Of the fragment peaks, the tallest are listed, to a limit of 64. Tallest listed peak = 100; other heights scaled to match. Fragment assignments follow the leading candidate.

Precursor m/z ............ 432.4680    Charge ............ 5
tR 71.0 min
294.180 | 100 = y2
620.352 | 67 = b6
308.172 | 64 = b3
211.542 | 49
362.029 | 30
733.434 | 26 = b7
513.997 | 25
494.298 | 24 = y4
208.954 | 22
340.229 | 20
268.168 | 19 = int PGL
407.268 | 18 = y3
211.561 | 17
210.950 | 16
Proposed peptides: {"GLHLQALKPTKPGLLPSLFK": "90%"}
Molecular formula: C103H172N26O24
Calculated monoisotopic mass: 2157.3038 Da
Precursor error: -0.1 ppm
Organism: Homo sapiens
Neutral mass: 2157.304 Da

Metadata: Sample origin: Homo sapiens. Peptides were produced with trypsin as the protease. The instrument in this experiment was Q Exactive HF; ions were fragmented by HCD.